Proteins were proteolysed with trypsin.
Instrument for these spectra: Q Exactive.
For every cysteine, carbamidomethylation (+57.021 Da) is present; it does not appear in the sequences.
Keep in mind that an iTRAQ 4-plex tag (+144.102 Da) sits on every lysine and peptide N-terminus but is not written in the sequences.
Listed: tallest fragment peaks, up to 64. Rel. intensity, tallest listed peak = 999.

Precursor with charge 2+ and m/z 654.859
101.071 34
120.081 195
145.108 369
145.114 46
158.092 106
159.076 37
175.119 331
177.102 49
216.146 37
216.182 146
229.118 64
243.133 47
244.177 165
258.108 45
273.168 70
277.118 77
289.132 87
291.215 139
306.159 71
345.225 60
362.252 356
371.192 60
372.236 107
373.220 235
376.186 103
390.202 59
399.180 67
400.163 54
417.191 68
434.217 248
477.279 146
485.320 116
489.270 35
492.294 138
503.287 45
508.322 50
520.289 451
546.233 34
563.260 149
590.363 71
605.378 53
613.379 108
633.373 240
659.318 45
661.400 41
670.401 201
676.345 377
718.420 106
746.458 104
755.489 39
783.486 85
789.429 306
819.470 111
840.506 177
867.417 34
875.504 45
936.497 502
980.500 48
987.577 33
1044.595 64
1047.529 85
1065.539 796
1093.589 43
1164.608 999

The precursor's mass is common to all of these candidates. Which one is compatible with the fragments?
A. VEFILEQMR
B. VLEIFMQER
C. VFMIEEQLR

Answer: A (VEFILEQMR).

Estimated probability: 99%
Peak assignments: 101.071 immonium Q, 120.081 immonium F, 145.108 tag ion, 158.092 y1-NH3, 175.119 y1, 216.182 a1, 243.133 LE internal, 244.177 b1, 258.108 EQ internal, 277.118 EF internal, 289.132 y2-NH3, 306.159 y2, 345.225 a2, 371.192 LEQ internal, 373.220 b2, 390.202 EFI internal, 417.191 y3-NH3, 434.217 y3, 492.294 a3, 503.287 EFIL internal, 520.289 b3, 546.233 y4-NH3, 563.260 y4, 605.378 a4, 633.373 b4, 659.318 y5-NH3, 676.345 y5, 746.458 b5, 789.429 y6, 875.504 b6, 936.497 y7, 1047.529 y8-H2O, 1065.539 y8